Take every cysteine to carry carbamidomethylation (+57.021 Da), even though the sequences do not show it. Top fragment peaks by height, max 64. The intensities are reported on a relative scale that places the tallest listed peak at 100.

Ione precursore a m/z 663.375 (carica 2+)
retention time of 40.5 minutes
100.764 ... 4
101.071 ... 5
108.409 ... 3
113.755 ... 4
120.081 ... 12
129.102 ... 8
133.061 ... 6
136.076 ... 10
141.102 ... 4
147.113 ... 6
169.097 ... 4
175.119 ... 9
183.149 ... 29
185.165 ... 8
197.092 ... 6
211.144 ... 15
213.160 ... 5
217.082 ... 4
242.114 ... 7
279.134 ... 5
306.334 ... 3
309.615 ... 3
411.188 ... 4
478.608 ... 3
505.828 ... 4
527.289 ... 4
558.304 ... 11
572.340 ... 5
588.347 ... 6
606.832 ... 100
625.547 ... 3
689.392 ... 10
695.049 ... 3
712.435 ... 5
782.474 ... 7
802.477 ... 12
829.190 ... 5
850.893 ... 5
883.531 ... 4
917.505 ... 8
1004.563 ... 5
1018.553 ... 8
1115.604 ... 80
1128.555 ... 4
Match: LPPTDLTTAQLR (prob. 99%)
Modified residues: none; Molecular formula: C58H100N16O19; Calculated mass: 1324.7351 Da; Share of listed intensity explained: 66%; Backbone bonds with an ion: 8 of 11; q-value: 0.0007; Measured neutral mass: 1324.735 Da; Residues the ladder does not order: T8-L11
Ion assignments: 101.071 (Q immonium); 175.119 (y1); 183.149 (a2); 211.144 (b2); 217.082 (internal-TD); 411.188 (internal-PPTD); 558.304 (y10^2); 588.347 (y5); 606.832 (y11^2); 689.392 (y6); 802.477 (y7); 917.505 (y8); 1018.553 (y9); 1115.604 (y10)

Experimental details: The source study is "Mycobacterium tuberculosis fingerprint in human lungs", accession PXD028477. The study covers Homo sapiens and Mycobacterium tuberculosis H37Rv. Experimental condition: material: exhaled breath condensate; extract: total protein, trypsin digest. Proteins were proteolysed with trypsin. Spectra were acquired on Q Exactive HF-X.